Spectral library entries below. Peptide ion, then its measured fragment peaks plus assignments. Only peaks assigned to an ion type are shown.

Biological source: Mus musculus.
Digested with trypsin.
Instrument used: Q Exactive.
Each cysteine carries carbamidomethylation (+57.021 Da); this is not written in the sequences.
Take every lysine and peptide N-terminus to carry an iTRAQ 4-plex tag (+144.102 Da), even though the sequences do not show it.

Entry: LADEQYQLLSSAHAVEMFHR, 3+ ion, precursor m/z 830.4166
1271.589 = 25% <y11>;
1184.563 = 10% <y10>;
1105.565 = 17% <b8>;
1097.536 = 9% <y9>;
1026.494 = 21% <y8>;
992.482 = 36% <b7>;
889.436 = 45% <y7>;
864.422 = 29% <b6>;
818.396 = 35% <y6>;
719.329 = 15% <y5>;
701.359 = 75% <b5>;
673.363 = 14% <a5>;
590.286 = 17% <y4>;
573.302 = 31% <b4>;
444.257 = 46% <b3>;
292.129 = 18% <internal QY>;
258.192 = 28% <b1>;
258.108 = 13% <internal EQ>;
240.098 = 27% <internal EQ-H2O>;
230.198 = 14% <a1>;
209.103 = 12% <internal AH>;
175.119 = 66% <y1>;
158.092 = 17% <y1-NH3>;
145.109 = 53% <intact tag>;
136.076 = 78% <Imm-Y>;
120.081 = 29% <Imm-F>;
110.071 = 100% <Imm-H>;
101.071 = 16% <Imm-Q>
Certainty: near certain, 99%

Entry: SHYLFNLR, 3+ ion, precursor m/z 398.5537
662.398 = 8% <y5>;
549.314 = 20% <y4>;
532.263 = 3% <b3>;
504.267 = 5% <a3>;
402.246 = 9% <y3>;
385.219 = 5% <y3-NH3>;
375.201 = 3% <internal LFN>;
369.200 = 17% <b2>;
351.190 = 6% <b2-H2O>;
341.206 = 5% <a2>;
288.203 = 4% <y2>;
271.176 = 5% <y2-NH3>;
232.142 = 3% <b1>;
185.104 = 3% <b2^2>;
175.119 = 20% <y1>;
158.092 = 6% <y1-NH3>;
145.108 = 22% <intact tag>;
136.076 = 100% <Imm-Y>;
120.081 = 22% <Imm-F>;
110.071 = 18% <Imm-H>
Certainty: very likely, 90%

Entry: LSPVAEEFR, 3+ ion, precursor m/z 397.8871
651.309 = 23% <y5>;
580.272 = 12% <y4>;
562.261 = 6% <y4-H2O>;
541.347 = 9% <b4>;
513.351 = 4% <a4>;
451.229 = 13% <y3>;
345.225 = 41% <b2>;
327.214 = 7% <b2-H2O>;
322.187 = 30% <y2>;
305.161 = 12% <y2-NH3>;
258.193 = 12% <b1>;
230.198 = 5% <a1>;
175.119 = 39% <y1>;
158.092 = 19% <y1-NH3>;
145.108 = 22% <intact tag>;
120.081 = 100% <Imm-F>;
102.055 = 9% <Imm-E>
Certainty: near certain, 99%

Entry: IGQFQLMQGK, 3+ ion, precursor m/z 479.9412
831.486 = 15% <b6>;
814.455 = 6% <b6-NH3>;
803.488 = 5% <a6>;
720.420 = 11% <y5>;
718.401 = 69% <b5>;
701.375 = 4% <b5-NH3>;
690.406 = 12% <a5>;
607.335 = 23% <y4>;
590.343 = 43% <b4>;
573.312 = 6% <b4-NH3>;
562.347 = 19% <a4>;
476.295 = 29% <y3>;
459.268 = 52% <y3-NH3>;
458.283 = 17% <y3-H2O>;
443.273 = 100% <b3>;
415.278 = 17% <a3>;
348.236 = 72% <y2>;
315.214 = 5% <b2>;
291.215 = 45% <y1>;
276.134 = 6% <internal QF>;
258.193 = 12% <b1>;
230.198 = 5% <a1>;
230.138 = 5% <y3-NH3^2>;
145.108 = 19% <intact tag>;
120.081 = 65% <Imm-F>;
104.053 = 16% <Imm-M>;
101.071 = 11% <Imm-Q>
Certainty: near certain, 99%

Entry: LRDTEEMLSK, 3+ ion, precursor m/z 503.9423
1019.494 = 12% <b7>;
991.502 = 8% <a7>;
888.455 = 48% <b6>;
862.439 = 54% <y6-H2O>;
860.461 = 16% <a6>;
759.413 = 16% <b5>;
751.415 = 18% <y5>;
622.372 = 14% <y4>;
510.252 = 13% <b7^2>;
491.332 = 41% <y3>;
444.731 = 59% <b6^2>;
380.209 = 21% <b5^2>;
378.247 = 100% <y2>;
291.215 = 73% <y1>;
265.165 = 20% <b3^2>;
258.193 = 12% <b1>;
230.198 = 9% <a1>;
145.109 = 48% <intact tag>;
104.053 = 13% <Imm-M>;
102.055 = 9% <Imm-E>
Certainty: near certain, 99%